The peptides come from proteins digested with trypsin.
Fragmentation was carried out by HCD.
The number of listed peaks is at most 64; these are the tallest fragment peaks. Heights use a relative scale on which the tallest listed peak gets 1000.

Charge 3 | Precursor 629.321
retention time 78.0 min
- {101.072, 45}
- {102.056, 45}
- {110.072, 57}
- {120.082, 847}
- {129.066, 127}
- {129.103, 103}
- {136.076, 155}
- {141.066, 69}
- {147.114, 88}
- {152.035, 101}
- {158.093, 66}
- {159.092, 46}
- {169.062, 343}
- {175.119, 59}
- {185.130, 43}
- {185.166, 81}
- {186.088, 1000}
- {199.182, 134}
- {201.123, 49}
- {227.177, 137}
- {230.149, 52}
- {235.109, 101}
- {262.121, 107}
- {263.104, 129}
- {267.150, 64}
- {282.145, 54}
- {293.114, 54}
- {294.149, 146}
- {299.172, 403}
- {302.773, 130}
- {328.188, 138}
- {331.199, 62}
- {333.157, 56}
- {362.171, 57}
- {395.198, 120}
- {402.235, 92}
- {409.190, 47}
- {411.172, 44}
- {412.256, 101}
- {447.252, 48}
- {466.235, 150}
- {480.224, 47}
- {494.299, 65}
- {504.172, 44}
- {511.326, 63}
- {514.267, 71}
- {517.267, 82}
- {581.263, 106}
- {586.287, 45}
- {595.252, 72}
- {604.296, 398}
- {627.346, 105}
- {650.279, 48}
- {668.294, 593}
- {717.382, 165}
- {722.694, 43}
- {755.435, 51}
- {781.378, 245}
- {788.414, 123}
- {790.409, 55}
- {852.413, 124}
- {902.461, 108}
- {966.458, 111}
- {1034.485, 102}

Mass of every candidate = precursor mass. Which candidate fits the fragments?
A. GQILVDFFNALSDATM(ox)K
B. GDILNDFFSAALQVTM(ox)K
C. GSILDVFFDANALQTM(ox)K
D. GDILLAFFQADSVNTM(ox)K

GQILVDFFNALSDATM(ox)K, option A. Matched b and y ion counts: 13 for A, 3 for B, 3 for C and 3 for D.

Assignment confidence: near certain
Peak annotations: [(147.114, "y1"), (294.149, "y2"), (395.198, "y3"), (466.235, "y4"), (581.263, "y5"), (668.294, "y6"), (781.378, "y7"), (852.413, "y8"), (966.458, "y9"), (186.088, "b2"), (299.172, "b3"), (412.256, "b4"), (511.326, "b5"), (129.103, "y1-H2O"), (230.149, "y2-CH4SO"), (331.199, "y3-CH4SO"), (402.235, "y4-CH4SO"), (517.267, "y5-CH4SO"), (604.296, "y6-CH4SO"), (650.279, "y6-H2O"), (717.382, "y7-CH4SO"), (788.414, "y8-CH4SO"), (902.461, "y9-CH4SO"), (169.062, "b2-NH3"), (282.145, "b3-NH3"), (494.299, "b5-NH3"), (158.093, "a2"), (185.130, "internal AL"), (199.182, "internal IL-CO"), (201.123, "internal LS"), (227.177, "internal IL"), (235.109, "internal DF-CO"), (262.121, "internal FN"), (263.104, "internal DF"), (328.188, "internal LVD"), (333.157, "internal FNA"), (362.171, "internal VDF"), (409.190, "internal FFN"), (480.224, "internal FFNA"), (101.072, "immonium Q"), (120.082, "immonium F")]